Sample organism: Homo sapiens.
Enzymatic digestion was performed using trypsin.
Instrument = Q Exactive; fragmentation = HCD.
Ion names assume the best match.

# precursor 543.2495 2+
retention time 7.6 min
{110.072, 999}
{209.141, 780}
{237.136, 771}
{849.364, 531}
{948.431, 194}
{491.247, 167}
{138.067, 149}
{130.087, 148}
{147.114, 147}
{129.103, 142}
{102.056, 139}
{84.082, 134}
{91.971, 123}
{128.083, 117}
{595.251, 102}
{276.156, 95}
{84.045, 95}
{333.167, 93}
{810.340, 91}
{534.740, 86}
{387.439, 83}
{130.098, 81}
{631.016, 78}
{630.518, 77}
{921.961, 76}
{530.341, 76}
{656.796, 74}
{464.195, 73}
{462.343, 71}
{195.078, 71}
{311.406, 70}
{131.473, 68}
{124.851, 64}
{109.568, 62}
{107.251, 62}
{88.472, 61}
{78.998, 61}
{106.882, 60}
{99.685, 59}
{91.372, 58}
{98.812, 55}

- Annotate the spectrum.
  147.114 = y1 +K, 276.156 = y2 +E, 491.247 = y4 +SQ, 849.364 = y7 +NED, 948.431 = y8 +V, 237.136 = b2 +HV, 595.251 = b5 +NED, 810.340 = b7 +SQ, 129.103 = y1-H2O, 130.087 = y1-NH3, 333.167 = b3-H2O, 209.141 = a2, 534.740 = precursor-NH3²⁺, 84.045 = imm. E-H2O, 84.082 = imm. K-NH3, 102.056 = imm. E, 110.072 = imm. H

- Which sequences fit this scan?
  HVNEDSQEK [99%]

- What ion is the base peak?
  At m/z 110.072: imm. H, corresponding to the immonium ion of histidine.

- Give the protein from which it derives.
  DNA-directed RNA polymerase II subunit RPB1 (POLR2A, P24928), residues 204 to 212.